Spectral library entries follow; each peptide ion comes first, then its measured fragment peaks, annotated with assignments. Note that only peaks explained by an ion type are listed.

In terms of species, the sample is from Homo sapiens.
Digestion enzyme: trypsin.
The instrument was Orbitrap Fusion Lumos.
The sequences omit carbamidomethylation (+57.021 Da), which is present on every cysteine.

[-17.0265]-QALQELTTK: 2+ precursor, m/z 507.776
Mz 101.071 Int 54 <immonium Q>
Mz 102.055 Int 99 <immonium E>
Mz 129.102 Int 512 <y1-H2O>
Mz 130.086 Int 213 <y1-NH3>
Mz 147.112 Int 535 <y1>
Mz 166.049 Int 75 <b2-NH3>
Mz 183.076 Int 210 <b2>
Mz 230.150 Int 96 <y2-H2O>
Mz 248.160 Int 460 <y2>
Mz 268.166 Int 167 <a3>
Mz 278.150 Int 69 <b3-H2O>
Mz 296.158 Int 159 <b3>
Mz 349.208 Int 452 <y3>
Mz 371.191 Int 106 <internal LQE>
Mz 407.194 Int 165 <b4-NH3>
Mz 462.292 Int 297 <y4>
Mz 498.773 Int 783 <p-H2O++>
Mz 499.269 Int 999 <p-NH3++>
Mz 535.257 Int 170 <b5-H2O>
Mz 553.256 Int 93 <b5>
Mz 573.324 Int 134 <y5-H2O>
Mz 701.385 Int 240 <y6-H2O>
Mz 702.376 Int 142 <y6-NH3>
Mz 719.393 Int 511 <y6>
Mz 814.469 Int 152 <y7-H2O>
Mz 815.448 Int 187 <y7-NH3>
Posterior probability: 0.98

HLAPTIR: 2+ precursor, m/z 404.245
Mz 110.070 Int 999 <immonium H>
Mz 158.095 Int 64 <y1-NH3>
Mz 175.117 Int 337 <y1>
Mz 223.154 Int 495 <a2>
Mz 251.149 Int 340 <b2>
Mz 270.142 Int 76 <internal APT>
Mz 486.302 Int 162 <y4>
Mz 557.335 Int 510 <y5>
Mz 670.420 Int 256 <y6>
Posterior probability: 0.90

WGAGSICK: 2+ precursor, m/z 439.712
Mz 129.102 Int 541 <y1-H2O>
Mz 130.086 Int 206 <y1-NH3>
Mz 133.042 Int 160 <immonium C(cam)>
Mz 147.112 Int 329 <y1>
Mz 159.091 Int 999 <immonium W>
Mz 289.132 Int 110 <y2-H2O>
Mz 307.143 Int 693 <y2>
Mz 420.227 Int 185 <y3>
Mz 564.280 Int 214 <y5>
Mz 635.321 Int 204 <y6>
Mz 692.340 Int 692 <y7>
Posterior probability: 0.99